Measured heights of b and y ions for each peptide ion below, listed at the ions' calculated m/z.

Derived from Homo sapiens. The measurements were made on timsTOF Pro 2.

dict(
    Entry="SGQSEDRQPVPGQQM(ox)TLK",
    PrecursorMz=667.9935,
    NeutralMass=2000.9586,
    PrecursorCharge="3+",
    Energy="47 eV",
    mz_array=np.array([260.197,360.151,361.245,444.694,459.739,493.220,508.280,542.755,591.281,604.221,636.339,757.393,760.322,764.397,821.419,865.431,888.381,918.471,928.434,985.433,1017.540,1084.502,1114.593]),
    intensity_array=np.array([473,181,189,292,860,556,288,313,202,309,239,296,629,206,136,251,1000,988,173,239,119,506,82]),
    annotation=["y(2)","b(4)","y(3)","b(8)^2","y(8)^2","b(9)^2","y(4)","b(10)^2","b(11)^2","b(6)","y(5)","y(13)^2","b(7)","y(6)","y(7)","y(15)^2","b(8)","y(8)","b(17)^2","b(9)","y(9)","b(10)","y(10)"]
)

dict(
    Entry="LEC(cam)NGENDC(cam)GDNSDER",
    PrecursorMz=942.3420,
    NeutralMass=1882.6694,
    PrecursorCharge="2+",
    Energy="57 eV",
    mz_array=np.array([620.263,735.290,792.312,932.341,952.343,1067.369,1092.372,1181.412,1310.455,1367.476,1465.495,1481.519]),
    intensity_array=np.array([310,549,887,296,831,859,591,1000,127,774,338,127]),
    annotation=["y(5)","y(6)","y(7)","b(8)","y(8)","y(9)","b(9)","y(10)","y(11)","y(12)","b(13)","y(13)"]
)

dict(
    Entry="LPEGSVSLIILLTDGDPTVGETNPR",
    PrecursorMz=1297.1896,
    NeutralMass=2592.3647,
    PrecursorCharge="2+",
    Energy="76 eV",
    mz_array=np.array([272.172,397.208,487.262,583.309,670.341,673.326,772.395,783.425,873.442,896.509,970.495,1009.593,1085.522,1122.677,1142.544,1235.761,1257.571,1336.809,1358.618,1471.702,1584.786,1623.884,1697.870,1810.954,1924.039]),
    intensity_array=np.array([496,454,319,546,610,418,227,503,177,440,546,298,326,553,1000,135,362,305,440,511,220,163,248,177,128]),
    annotation=["y(2)","b(4)","y(4)","b(6)","b(7)","y(6)","y(7)","b(8)","y(8)","b(9)","y(9)","b(10)","y(10)","b(11)","y(11)","b(12)","y(12)","b(13)","y(13)","y(14)","y(15)","b(16)","y(16)","y(17)","y(18)"]
)

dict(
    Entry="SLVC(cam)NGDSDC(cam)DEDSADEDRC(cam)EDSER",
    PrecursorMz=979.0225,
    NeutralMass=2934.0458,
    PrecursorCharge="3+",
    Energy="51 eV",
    mz_array=np.array([734.784,792.297,833.346,856.819,914.332,948.373,951.395,994.347,1051.861,1066.422,1095.377,1152.890,1181.401,1195.464,1238.423,1272.937,1318.438,1367.972,1468.561]),
    intensity_array=np.array([709,482,369,724,546,270,511,461,858,192,667,447,603,390,1000,418,383,418,156]),
    annotation=["y(12)^2","y(13)^2","b(8)","y(14)^2","y(15)^2","b(9)","y(7)","y(16)^2","y(17)^2","y(8)","y(18)^2","y(19)^2","y(20)^2","y(9)","y(21)^2","b(22)^2","y(22)^2","y(23)^2","y(12)"]
)

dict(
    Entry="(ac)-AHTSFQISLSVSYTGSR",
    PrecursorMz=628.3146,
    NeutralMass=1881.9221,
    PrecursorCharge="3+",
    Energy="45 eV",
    mz_array=np.array([420.220,583.283,670.315,769.384,811.396,827.405,856.416,969.500,1056.532,1169.616]),
    intensity_array=np.array([636,500,716,364,523,682,966,1000,614,239]),
    annotation=["y(4)","y(5)","y(6)","y(7)","b(15)^2","b(7)","y(8)","y(9)","y(10)","y(11)"]
)

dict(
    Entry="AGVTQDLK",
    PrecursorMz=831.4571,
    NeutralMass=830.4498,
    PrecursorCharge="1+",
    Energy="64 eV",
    mz_array=np.array([228.134,329.182,457.241,503.282,604.330,685.352]),
    intensity_array=np.array([1000,688,642,85,576,415]),
    annotation=["b(3)","b(4)","b(5)","y(4)","y(5)","b(7)"]
)

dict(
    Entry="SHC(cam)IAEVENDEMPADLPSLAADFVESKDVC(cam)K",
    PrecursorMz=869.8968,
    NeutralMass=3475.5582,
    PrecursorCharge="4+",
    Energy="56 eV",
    mz_array=np.array([1226.572,1284.516,1297.609,1306.586,1368.646,1490.184,1665.734]),
    intensity_array=np.array([714,400,1000,814,986,171,329]),
    annotation=["y(10)","b(11)","y(11)","b(24)^2","y(12)","y(27)^2","b(30)^2"]
)

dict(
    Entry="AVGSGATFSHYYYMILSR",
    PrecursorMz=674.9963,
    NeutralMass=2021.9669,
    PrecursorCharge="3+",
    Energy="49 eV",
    mz_array=np.array([375.235,458.220,488.319,619.360,623.308,666.824,782.423,945.486,1108.550,1245.609,1332.641,1479.709,1580.757]),
    intensity_array=np.array([282,212,249,324,498,369,448,1000,469,224,241,149,79]),
    annotation=["y(3)","b(10)^2","y(4)","y(5)","y(9)^2","y(10)^2","y(6)","y(7)","y(8)","y(9)","y(10)","y(11)","y(12)"]
)